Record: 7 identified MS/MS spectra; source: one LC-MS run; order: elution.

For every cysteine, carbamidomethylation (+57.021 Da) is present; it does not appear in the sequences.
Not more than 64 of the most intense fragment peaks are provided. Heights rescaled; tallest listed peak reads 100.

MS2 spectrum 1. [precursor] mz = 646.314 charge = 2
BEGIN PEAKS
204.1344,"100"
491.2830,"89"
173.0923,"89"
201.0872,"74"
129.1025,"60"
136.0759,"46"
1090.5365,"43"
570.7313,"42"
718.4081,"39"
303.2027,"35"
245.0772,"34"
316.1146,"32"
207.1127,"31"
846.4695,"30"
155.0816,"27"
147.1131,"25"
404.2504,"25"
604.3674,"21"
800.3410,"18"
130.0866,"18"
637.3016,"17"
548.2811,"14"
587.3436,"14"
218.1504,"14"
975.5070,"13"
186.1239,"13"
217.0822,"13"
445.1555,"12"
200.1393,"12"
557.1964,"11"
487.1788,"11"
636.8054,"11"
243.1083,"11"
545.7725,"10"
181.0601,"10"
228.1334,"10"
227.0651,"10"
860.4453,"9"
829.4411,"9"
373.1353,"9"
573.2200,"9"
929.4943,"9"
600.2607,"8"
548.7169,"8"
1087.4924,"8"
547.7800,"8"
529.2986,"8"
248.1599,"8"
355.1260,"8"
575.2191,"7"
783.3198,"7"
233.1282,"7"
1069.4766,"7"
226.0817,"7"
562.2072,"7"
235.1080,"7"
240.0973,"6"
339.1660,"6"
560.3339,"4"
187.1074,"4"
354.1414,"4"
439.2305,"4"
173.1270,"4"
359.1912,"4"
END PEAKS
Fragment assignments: 129.1025 [y1-H2O]; 130.0866 [y1-NH3]; 147.1131 [y1]; 173.0923 [a2]; 186.1239 [y2-H2O]; 187.1074 [y2-NH3]; 200.1393 [internal NI-CO]; 201.0872 [b2]; 204.1344 [y2]; 217.0822 [internal ED-CO]; 227.0651 [internal ED-H2O]; 228.1334 [internal NI]; 243.1083 [internal QN]; 245.0772 [internal ED]; 303.2027 [y3]; 316.1146 [b3]; 355.1260 [internal DEQ-H2O]; 373.1353 [internal DEQ]; 404.2504 [y4]; 445.1555 [b4]; 487.1788 [internal DEQN]; 491.2830 [y5]; 545.7725 [y10++]; 573.2200 [b5]; 587.3436 [y6-NH3]; 604.3674 [y6]; 636.8054 [p-H2O++]; 637.3016 [p-NH3++]; 718.4081 [y7]; 783.3198 [b7-NH3]; 800.3410 [b7]; 829.4411 [y8-NH3]; 846.4695 [y8]; 975.5070 [y9]; 1069.4766 [b10-H2O]; 1087.4924 [b10]; 1090.5365 [y10]
Suggested sequence: AEDEQNISTVGK with an M+1 precursor (prob. 99%)
Intensity explained: 75%

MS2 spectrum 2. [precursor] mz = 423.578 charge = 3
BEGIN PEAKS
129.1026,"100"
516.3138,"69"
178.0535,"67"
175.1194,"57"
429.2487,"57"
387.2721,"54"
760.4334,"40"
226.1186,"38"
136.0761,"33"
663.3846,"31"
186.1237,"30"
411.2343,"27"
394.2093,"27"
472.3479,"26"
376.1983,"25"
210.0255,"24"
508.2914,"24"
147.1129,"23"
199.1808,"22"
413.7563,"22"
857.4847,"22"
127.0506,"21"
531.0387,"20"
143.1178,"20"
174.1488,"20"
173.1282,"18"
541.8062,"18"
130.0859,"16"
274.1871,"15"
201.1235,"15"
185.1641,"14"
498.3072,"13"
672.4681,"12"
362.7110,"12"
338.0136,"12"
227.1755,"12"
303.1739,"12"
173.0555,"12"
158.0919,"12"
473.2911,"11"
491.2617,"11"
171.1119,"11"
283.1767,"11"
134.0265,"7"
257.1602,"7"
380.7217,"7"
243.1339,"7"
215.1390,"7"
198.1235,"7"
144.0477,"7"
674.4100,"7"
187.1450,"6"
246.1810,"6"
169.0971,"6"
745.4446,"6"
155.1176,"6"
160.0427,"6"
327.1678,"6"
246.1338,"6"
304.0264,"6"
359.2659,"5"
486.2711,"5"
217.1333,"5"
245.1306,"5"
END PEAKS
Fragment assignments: 158.0919 [y1-NH3]; 169.0971 [b2-NH3]; 175.1194 [y1]; 186.1237 [b2]; 198.1235 [internal PQ-CO]; 215.1390 [internal EI-CO]; 217.1333 [internal PF-CO]; 226.1186 [internal PQ]; 243.1339 [internal EI]; 245.1306 [internal PF]; 246.1338 [b5-NH3++]; 257.1602 [y2-NH3]; 274.1871 [y2]; 283.1767 [b3]; 303.1739 [b6++]; 380.7217 [y6++]; 387.2721 [y3]; 394.2093 [b4-NH3]; 411.2343 [b4]; 429.2487 [y7++]; 491.2617 [b5-NH3]; 498.3072 [y4-H2O]; 508.2914 [b5]; 516.3138 [y4]; 541.8062 [y9++]; 663.3846 [y5]; 760.4334 [y6]; 857.4847 [y7]
Suggested sequence: GKPQPPFEIVR with an M+1 precursor (prob. 99%)
Intensity explained: 49%

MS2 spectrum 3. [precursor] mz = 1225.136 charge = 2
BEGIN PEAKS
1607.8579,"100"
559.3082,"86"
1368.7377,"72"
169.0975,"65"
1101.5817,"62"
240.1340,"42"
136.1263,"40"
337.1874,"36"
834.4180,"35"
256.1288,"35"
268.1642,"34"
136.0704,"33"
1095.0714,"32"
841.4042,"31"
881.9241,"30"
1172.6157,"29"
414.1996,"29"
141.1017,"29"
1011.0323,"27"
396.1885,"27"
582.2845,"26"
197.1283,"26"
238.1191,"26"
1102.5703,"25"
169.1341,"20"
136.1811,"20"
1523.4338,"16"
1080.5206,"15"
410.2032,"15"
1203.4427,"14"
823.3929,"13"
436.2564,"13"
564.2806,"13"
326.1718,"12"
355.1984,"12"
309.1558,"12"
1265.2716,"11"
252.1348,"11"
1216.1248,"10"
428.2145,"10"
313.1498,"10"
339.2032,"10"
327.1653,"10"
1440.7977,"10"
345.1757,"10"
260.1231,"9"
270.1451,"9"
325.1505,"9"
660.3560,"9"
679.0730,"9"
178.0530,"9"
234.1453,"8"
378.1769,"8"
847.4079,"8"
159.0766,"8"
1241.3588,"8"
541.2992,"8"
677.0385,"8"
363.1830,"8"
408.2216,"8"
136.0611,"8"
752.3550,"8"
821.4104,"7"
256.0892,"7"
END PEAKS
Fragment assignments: 141.1017 [internal PA-CO]; 159.0766 [b2]; 169.0975 [internal PA]; 169.1341 [internal PV-CO]; 197.1283 [internal PV]; 234.1453 [y2]; 238.1191 [internal PAS-H2O]; 240.1340 [internal APA]; 252.1348 [internal ATP-H2O]; 256.1288 [internal PAS]; 260.1231 [b3]; 268.1642 [internal APV]; 270.1451 [internal ATP]; 326.1718 [internal PVE]; 327.1653 [internal APAS]; 337.1874 [internal PAPA]; 339.2032 [internal AAPV]; 345.1757 [y3-H2O]; 355.1984 [internal PAVS]; 363.1830 [y3]; 410.2032 [b5-H2O]; 414.1996 [internal PASSA]; 428.2145 [b5]; 436.2564 [internal PAAPV]; 541.2992 [y5-H2O]; 559.3082 [y5]; 660.3560 [y6]; 752.3550 [b9-H2O]; 823.3929 [b10-H2O]; 834.4180 [y8]; 841.4042 [b10]; 1011.0323 [y22++]; 1080.5206 [b13]; 1095.0714 [y24++]; 1101.5817 [y11]; 1172.6157 [y12]; 1216.1248 [p-NH3++]; 1368.7377 [y14]; 1607.8579 [y17]
Suggested sequence: SATPAPASSAPAAPVAPAVSSTPVESK with an M+1 precursor (prob. 90%)
Intensity explained: 73%

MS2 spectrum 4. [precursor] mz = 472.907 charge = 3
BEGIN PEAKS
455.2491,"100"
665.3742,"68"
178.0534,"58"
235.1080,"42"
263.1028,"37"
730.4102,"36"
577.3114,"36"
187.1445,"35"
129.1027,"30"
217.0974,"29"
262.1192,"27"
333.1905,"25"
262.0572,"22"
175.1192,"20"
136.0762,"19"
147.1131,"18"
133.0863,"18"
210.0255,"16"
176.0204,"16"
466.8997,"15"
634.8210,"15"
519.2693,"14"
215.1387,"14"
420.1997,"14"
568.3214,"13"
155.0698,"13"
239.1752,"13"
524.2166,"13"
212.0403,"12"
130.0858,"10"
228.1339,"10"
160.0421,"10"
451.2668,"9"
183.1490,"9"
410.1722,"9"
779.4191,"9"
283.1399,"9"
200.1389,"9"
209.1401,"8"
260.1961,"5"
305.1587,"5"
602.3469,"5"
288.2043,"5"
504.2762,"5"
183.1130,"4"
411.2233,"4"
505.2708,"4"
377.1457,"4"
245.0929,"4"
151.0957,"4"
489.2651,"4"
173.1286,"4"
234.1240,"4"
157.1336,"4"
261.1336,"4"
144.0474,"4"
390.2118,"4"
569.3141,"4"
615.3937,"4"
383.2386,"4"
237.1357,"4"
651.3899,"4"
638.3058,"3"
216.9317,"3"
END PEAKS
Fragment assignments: 129.1027 [y1-H2O]; 130.0858 [y1-NH3]; 147.1131 [y1]; 235.1080 [a2]; 245.0929 [b2-H2O]; 263.1028 [b2]; 283.1399 [internal PGQ]; 333.1905 [y6++]; 377.1457 [internal DFN]; 383.2386 [y3]; 390.2118 [y7++]; 410.1722 [b3]; 420.1997 [internal PGQH]; 466.8997 [p-NH3+++]; 519.2693 [internal PGQHV]; 524.2166 [b4]; 568.3214 [y5]; 577.3114 [y10++]; 634.8210 [y11++]; 665.3742 [y6]; 779.4191 [y7]
Suggested sequence: FDFNINPGQHVK with an M+1 precursor (prob. 99%)
Intensity explained: 40%

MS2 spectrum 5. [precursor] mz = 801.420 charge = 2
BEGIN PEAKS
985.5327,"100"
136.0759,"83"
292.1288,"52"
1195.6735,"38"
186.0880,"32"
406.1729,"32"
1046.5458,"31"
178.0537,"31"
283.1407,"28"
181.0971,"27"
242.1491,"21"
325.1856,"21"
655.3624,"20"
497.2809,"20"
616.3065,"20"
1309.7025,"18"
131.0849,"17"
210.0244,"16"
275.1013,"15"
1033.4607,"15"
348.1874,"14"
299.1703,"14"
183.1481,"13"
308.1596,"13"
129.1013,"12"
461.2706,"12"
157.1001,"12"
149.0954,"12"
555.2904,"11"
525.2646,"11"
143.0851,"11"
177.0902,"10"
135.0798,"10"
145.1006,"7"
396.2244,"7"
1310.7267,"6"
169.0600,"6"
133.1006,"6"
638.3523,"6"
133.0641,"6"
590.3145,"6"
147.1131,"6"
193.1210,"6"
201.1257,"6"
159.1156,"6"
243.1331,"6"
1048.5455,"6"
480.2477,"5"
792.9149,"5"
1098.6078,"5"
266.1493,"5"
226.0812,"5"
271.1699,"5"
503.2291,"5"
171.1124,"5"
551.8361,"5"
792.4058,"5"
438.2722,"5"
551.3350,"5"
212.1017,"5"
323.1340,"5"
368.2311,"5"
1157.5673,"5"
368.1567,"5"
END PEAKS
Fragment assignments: 129.1013 [y1-H2O]; 136.0759 [immonium Y]; 147.1131 [y1]; 186.0880 [internal GQ]; 212.1017 [internal NP]; 242.1491 [internal QI]; 243.1331 [internal IE]; 275.1013 [b2-NH3]; 283.1407 [internal PGQ]; 292.1288 [b2]; 299.1703 [internal GQI]; 325.1856 [internal NPI]; 348.1874 [y4]; 396.2244 [internal IPGQ]; 406.1729 [b3]; 461.2706 [y5]; 503.2291 [b4]; 525.2646 [internal PGQIE]; 590.3145 [y6]; 616.3065 [b5]; 638.3523 [internal PGQIEI]; 655.3624 [y13++]; 792.4058 [p-NH3++]; 985.5327 [y10]; 1098.6078 [y11]; 1195.6735 [y12]; 1309.7025 [y13]
Suggested sequence: YQNPIPGQIEISGGK with an M+1 precursor (prob. 99%)
Intensity explained: 62%

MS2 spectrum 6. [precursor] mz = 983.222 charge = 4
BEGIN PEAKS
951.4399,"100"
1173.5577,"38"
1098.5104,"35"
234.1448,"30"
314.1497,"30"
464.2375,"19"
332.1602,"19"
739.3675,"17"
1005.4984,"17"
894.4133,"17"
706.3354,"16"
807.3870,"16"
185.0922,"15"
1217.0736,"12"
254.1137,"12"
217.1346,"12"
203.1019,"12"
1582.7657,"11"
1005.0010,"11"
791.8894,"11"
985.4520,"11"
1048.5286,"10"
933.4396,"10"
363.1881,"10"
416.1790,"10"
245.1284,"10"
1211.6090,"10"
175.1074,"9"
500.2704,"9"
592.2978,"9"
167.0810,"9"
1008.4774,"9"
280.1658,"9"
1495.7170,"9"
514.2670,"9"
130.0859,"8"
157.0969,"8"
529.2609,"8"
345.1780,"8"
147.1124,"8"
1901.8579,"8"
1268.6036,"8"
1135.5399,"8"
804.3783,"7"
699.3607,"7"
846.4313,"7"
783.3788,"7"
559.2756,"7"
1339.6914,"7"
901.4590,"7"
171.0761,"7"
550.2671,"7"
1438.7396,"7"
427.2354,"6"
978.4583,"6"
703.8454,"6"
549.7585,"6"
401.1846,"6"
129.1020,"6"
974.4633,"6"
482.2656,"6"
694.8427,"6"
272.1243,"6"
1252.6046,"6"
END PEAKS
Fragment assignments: 129.1020 [y1-H2O]; 130.0859 [y1-NH3]; 147.1124 [y1]; 175.1074 [a2]; 185.0922 [b2-H2O]; 203.1019 [b2]; 217.1346 [internal PF-CO]; 234.1448 [y2]; 245.1284 [internal PF]; 254.1137 [internal PSS-H2O]; 272.1243 [internal PSS]; 314.1497 [internal SPF-H2O]; 332.1602 [internal SPF]; 345.1780 [y3-H2O]; 363.1881 [y3]; 464.2375 [y4]; 482.2656 [b5-H2O]; 500.2704 [b5]; 529.2609 [internal PSLSSG]; 549.7585 [y10++]; 592.2978 [y5]; 706.3354 [y6]; 807.3870 [y7]; 894.4133 [y8]; 901.4590 [b10]; 933.4396 [y9-H2O]; 951.4399 [y9]; 978.4583 [p-NH3++++]; 1048.5286 [b11]; 1098.5104 [y10]; 1173.5577 [y23++]; 1211.6090 [y11]; 1217.0736 [y24++]; 1252.6046 [y25++]; 1268.6036 [y12]; 1495.7170 [b16]; 1582.7657 [b17]; 1901.8579 [y19]
Suggested sequence: TTPSLSSGGLFSTTSASPFSIPSSTSSSGLFGSTNQTESK with an M+2 precursor (prob. 99%)
Intensity explained: 72%

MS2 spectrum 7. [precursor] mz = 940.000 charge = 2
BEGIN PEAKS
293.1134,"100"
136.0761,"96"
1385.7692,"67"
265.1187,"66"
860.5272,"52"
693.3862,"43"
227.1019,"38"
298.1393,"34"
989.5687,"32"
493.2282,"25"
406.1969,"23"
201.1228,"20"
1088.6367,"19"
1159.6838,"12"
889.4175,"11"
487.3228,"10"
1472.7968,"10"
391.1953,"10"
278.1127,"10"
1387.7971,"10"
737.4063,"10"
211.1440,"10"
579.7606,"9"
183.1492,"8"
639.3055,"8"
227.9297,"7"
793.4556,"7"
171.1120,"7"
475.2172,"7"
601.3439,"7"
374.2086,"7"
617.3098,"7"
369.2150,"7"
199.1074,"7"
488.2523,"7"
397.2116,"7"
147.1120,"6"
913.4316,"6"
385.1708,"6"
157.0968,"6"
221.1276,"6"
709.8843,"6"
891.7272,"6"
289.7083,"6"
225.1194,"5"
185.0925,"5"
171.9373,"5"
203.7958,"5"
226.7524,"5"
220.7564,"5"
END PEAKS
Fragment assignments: 136.0761 [immonium Y]; 147.1120 [y1]; 157.0968 [internal SP-CO]; 171.1120 [internal AV]; 183.1492 [internal PL-CO]; 185.0925 [internal SP]; 199.1074 [internal PE-CO]; 201.1228 [internal IS]; 211.1440 [internal PL]; 227.1019 [internal PE]; 265.1187 [a2]; 278.1127 [internal YN]; 293.1134 [b2]; 298.1393 [internal PEA]; 374.2086 [internal PLY]; 385.1708 [internal SPEA]; 391.1953 [internal LYN]; 406.1969 [b3]; 475.2172 [b4-H2O]; 487.3228 [y4]; 488.2523 [internal PLYN]; 493.2282 [b4]; 693.3862 [y12++]; 793.4556 [y14++]; 860.5272 [y7]; 989.5687 [y8]; 1088.6367 [y9]; 1159.6838 [y10]; 1385.7692 [y12]; 1472.7968 [y13]
Suggested sequence: YEISPEAVEPLYNLLK with an M+1 precursor (prob. 99%)
Intensity explained: 85%

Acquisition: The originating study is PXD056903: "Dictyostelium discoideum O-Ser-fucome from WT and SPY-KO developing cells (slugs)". The biological source of the sample is Dictyostelium discoideum. O-fucosylated proteins of Dictyostelium discoideum slugs were captured by immunoprecipitation with anti-O-Ser-fucose antibodies. Wild-type AX3 was compared with a spy knockout lacking the O-fucosyltransferase, using three biological replicates with three technical replicates each. Sample details: strain: AX3; genotype: wild type; treatment: immunoprecipitation with anti-O-Ser-fucose antibody; extract: anti-FOS immunoprecipitate. Digestion of the proteins employed trypsin. The peptide ions were fragmented by HCD; the mass spectrometer was Q Exactive Plus.